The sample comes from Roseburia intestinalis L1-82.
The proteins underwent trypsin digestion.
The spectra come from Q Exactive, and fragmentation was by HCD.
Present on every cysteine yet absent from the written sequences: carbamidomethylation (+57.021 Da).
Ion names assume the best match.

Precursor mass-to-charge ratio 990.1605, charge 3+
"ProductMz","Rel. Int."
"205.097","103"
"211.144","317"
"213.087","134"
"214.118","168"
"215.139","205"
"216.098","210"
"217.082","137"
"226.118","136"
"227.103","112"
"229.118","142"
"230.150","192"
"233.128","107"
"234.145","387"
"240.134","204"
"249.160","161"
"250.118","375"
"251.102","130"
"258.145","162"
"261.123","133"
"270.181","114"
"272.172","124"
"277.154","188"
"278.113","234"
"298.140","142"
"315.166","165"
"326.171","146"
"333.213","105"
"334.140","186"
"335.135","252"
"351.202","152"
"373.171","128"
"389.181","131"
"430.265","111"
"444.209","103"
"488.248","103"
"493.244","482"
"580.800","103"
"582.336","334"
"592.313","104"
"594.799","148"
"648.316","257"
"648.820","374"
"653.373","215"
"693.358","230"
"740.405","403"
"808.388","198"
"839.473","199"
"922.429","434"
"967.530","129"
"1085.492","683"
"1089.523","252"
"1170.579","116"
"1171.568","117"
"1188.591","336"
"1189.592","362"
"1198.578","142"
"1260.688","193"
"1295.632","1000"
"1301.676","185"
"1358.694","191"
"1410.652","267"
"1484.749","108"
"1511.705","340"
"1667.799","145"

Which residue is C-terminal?
K (lysine).

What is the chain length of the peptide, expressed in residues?
Residues: 26.

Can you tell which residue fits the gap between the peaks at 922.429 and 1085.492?
That is a gap of 163.063, so it matches tyrosine (Y) (residue mass 163.063).

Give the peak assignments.
m/z 234.145: y2 +SK
m/z 333.213: y3 +V
m/z 493.244: y4 +C
m/z 592.313: y5 +V
m/z 693.358: y6 +T
m/z 808.388: y7 +D
m/z 922.429: y8 +N
m/z 1085.492: y9 +Y
m/z 1198.578: y10 +I
m/z 1295.632: y11 +P
m/z 648.316: y11(2+)
m/z 1410.652: y12 +D
m/z 1511.705: y13 +T
m/z 1667.799: y15 +GV
m/z 230.150: b2 +TK
m/z 430.265: b4 +SI
m/z 488.248: b8(2+)
m/z 1089.523: b9 +N
m/z 1188.591: b10 +V
m/z 594.799: b10(2+)
m/z 1301.676: b11 +I
m/z 1358.694: b12 +G
m/z 1170.579: b10-H2O
m/z 1171.568: b10-NH3
m/z 211.144: int PI
m/z 213.087: int DP
m/z 214.118: int NV
m/z 216.098: int TN
m/z 217.082: int TD
m/z 240.134: int GVT-H2O
m/z 249.160: int IY-CO
m/z 250.118: int YN-CO
m/z 258.145: int GVT
m/z 270.181: int VIG
m/z 277.154: int IY
m/z 278.113: int YN
m/z 315.166: int TNV
m/z 326.171: int DPI
m/z 373.171: int GVTD
m/z 444.209: int ETNV
m/z 648.820: y11(2+) M+1
m/z 1189.592: b10 M+1

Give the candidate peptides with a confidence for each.
TKSIWEETNVIGVTDPIYNDTVCVSK
Estimated probability: 0.99
Next best: none in contention

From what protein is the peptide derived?
Phosphate/phosphite/phosphonate ABC transporter, periplasmic binding protein (phnD, C7G5W6), residues 295 to 320 (other genes whose proteins hold it: 1).

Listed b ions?
b2, b4, b8, b9, b10, b11 and b12.

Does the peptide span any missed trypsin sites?
1 in total, after K2.

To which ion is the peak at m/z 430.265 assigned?
m/z 430.265 is assigned as b4, that is, the first 4 residues (TKSI), charge 1+.